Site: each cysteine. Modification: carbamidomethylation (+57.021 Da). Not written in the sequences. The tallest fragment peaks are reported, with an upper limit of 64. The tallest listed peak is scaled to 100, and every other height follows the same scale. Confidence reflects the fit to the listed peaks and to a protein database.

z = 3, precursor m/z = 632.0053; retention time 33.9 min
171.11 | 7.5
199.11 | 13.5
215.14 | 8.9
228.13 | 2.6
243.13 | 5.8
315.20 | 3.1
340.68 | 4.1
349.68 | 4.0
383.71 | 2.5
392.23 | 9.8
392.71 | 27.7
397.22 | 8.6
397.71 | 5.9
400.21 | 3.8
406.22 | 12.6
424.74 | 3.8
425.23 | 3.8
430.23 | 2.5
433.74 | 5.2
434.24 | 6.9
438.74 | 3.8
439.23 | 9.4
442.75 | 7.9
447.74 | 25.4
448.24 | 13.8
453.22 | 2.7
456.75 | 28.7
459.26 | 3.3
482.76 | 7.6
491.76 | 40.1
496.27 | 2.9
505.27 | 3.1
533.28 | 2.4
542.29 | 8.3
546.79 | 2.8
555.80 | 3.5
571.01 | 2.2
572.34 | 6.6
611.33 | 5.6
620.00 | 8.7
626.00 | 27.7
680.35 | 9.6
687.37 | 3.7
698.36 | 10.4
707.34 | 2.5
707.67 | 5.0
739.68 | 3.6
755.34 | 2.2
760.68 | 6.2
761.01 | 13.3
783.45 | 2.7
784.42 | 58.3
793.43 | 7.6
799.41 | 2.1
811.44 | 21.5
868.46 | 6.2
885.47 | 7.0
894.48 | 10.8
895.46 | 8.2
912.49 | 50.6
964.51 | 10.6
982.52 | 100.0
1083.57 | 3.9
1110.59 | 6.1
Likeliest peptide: EGQRLNLTPTPDLGSPAK
Confidence in the match: very high
Modifications: none
Molecular formula: C81H136N24O28
Calculated monoisotopic mass: 1892.9956 Da
Matched intensity: 83%
Cleavages seen: 9 of 17
Measured neutral mass: 1892.994 Da
Peak labels: 171.11: int LG, 199.11: int TP, 215.14: int LT, 228.13: int LN, 315.20: y3, 340.68: b6-H2O^2, 349.68: b6^2, 392.71: y8^2, 397.22: b7-H2O^2, 397.71: b7-NH3^2, 406.22: b7^2, 447.74: b8-H2O^2, 448.24: b8-NH3^2, 453.22: b4-H2O, 456.75: b8^2, 459.26: y5, 482.76: y10-H2O^2, 491.76: y10^2, 496.27: b9-H2O^2, 505.27: b9^2, 533.28: y11-H2O^2, 542.29: y11^2, 546.79: b10-H2O^2, 555.80: b10^2, 572.34: y6, 626.00: precursor-H2O^3, 680.35: b6-H2O, 687.37: y7, 698.36: b6, 783.45: a7, 784.42: y8, 793.43: b7-H2O, 811.44: b7, 885.47: y9, 894.48: b8-H2O, 895.46: b8-NH3, 912.49: b8, 964.51: y10-H2O, 982.52: y10, 1083.57: y11, 1110.59: b10

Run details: Conditions of this sample: run type: standard. Precursors were fragmented using HCD. Source: synthetic peptides.